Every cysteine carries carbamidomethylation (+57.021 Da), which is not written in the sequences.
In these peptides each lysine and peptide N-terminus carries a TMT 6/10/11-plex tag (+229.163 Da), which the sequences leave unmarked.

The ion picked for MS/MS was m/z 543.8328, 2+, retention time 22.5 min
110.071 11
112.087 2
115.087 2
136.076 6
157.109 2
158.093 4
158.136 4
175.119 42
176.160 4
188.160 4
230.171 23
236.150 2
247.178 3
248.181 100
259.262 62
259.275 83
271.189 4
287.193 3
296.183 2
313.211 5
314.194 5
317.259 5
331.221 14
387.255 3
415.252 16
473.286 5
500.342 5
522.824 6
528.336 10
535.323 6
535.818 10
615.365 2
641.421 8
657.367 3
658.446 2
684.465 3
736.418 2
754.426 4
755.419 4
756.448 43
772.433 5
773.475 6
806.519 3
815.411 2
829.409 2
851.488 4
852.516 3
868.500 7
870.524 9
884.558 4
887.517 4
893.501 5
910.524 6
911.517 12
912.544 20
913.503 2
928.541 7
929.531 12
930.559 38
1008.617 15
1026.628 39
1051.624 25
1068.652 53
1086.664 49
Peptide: GQILDRR, near certain
PTMs: only the fixed ones
Monoisotopic mass: 1085.6508 Da
From protein: DNA-directed RNA polymerase subunit beta (rpoB, P37870)
Observed mass: 1085.651 Da
Residues the ladder does not order: none
Fragment ions:
y1: 175.119
y2: 331.221
b1: 287.193
b2: 415.252
b3: 528.336
b4: 641.421
b5: 756.448
b6: 912.544
y1-H2O: 157.109
y1-NH3: 158.093
y2-H2O: 313.211
y2-NH3: 314.194
a2: 387.255
a3: 500.342
a6: 884.558
p-NH3(2+): 535.323
p: 1086.664
imm(R-NH3): 112.087
intact tag: 230.171

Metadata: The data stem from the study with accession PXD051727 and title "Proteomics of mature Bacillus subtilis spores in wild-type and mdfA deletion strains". Taxonomy: Bacillus subtilis PY79. Sample details: strain: PY79; material: mature spores; extract: high pH reversed-phase peptide fraction; fraction: 8. The protein sample was treated with trypsin for digestion. For these measurements the instrument was Orbitrap Fusion.